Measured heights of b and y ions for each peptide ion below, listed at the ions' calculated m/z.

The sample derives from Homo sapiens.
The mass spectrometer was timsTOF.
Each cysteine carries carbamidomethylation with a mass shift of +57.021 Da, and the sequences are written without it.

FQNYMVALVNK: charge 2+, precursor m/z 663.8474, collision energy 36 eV
261.156 59 y2+
276.134 6 b2+
360.224 34 y3+
390.177 37 b3+
473.308 16 y4+
544.345 100 y5+
553.241 37 b4+
643.414 44 y6+
684.281 22 b5+
774.454 29 y7+
854.387 45 b7+
937.518 27 y8+
967.471 8 b8+
1051.560 29 y9+

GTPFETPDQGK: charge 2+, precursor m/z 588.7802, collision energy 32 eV
332.193 86 y3+
447.220 8 y4+
544.273 68 y5+
645.320 84 y6+
774.363 100 y7+
845.368 36 b8+
921.431 39 y8+
1018.484 76 y9+

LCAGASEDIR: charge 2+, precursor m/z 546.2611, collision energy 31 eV
274.122 6 b2+
288.203 94 y2+
403.230 100 y3+
619.305 69 y5+
690.342 40 y6+
747.363 63 y7+
804.319 19 b8+
818.400 14 y8+
978.431 17 y9+

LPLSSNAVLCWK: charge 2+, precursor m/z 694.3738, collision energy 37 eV
333.192 47 y2+
411.260 89 b4+
493.223 60 y3+
606.307 100 y4+
612.335 81 b6+
683.372 53 b7+
705.375 80 y5+
776.412 94 y6+
782.441 51 b8+
890.455 49 y7+
977.487 32 y8+
1064.519 90 y9+
1177.603 74 y10+
1274.656 68 y11+

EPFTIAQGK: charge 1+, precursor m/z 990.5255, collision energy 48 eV
332.193 37 y3+
403.230 6 y4+
516.314 100 y5+
588.303 8 b5+
617.362 60 y6+
659.340 30 b6+
764.430 43 y7+
787.398 40 b7+
844.420 36 b8+

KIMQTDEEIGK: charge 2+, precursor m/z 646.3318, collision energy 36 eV
242.186 84 b2+
317.218 58 y3+
575.304 12 y5+
690.330 100 y6+
791.378 91 y7+
846.403 9 b7+
919.437 45 y8+
975.445 92 b8+
1050.477 65 y9+
1088.529 85 b9+

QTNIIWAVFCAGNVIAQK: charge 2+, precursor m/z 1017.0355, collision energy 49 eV
344.156 100 b3+
570.325 67 b5+
672.404 83 y6+
756.404 11 b6+
960.493 79 y9+

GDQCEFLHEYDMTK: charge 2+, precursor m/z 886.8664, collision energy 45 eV
301.114 71 b3+
461.145 33 b4+
657.291 30 y5+
786.334 62 y6+
923.393 100 y7+
1036.477 10 y8+
1394.532 86 b11+

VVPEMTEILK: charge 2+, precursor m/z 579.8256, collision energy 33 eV
260.197 19 y2+
296.197 35 b3+
373.281 14 y3+
502.324 18 y4+
556.280 12 b5+
603.371 46 y5+
734.412 69 y6+
863.454 57 y7+
960.507 100 y8+
1059.575 22 y9+

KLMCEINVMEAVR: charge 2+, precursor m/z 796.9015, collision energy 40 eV
345.224 56 y3+
373.227 100 b3+
474.267 9 y4+
605.308 61 y5+
662.300 44 b5+
775.384 19 b6+
818.419 60 y7+
931.503 55 y8+
1060.546 60 y9+
1119.536 46 b9+
1220.576 67 y10+
1319.616 19 b11+
1351.617 53 y11+

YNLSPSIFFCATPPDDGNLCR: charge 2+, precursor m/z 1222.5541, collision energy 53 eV
619.298 30 y5+
662.314 41 b6+
775.398 100 b7+
922.467 39 b8+
946.405 43 y8+
1043.458 52 y9+
1069.535 17 b9+
1144.505 43 y10+
1215.542 57 y11+
1375.573 58 y12+
1522.641 23 y13+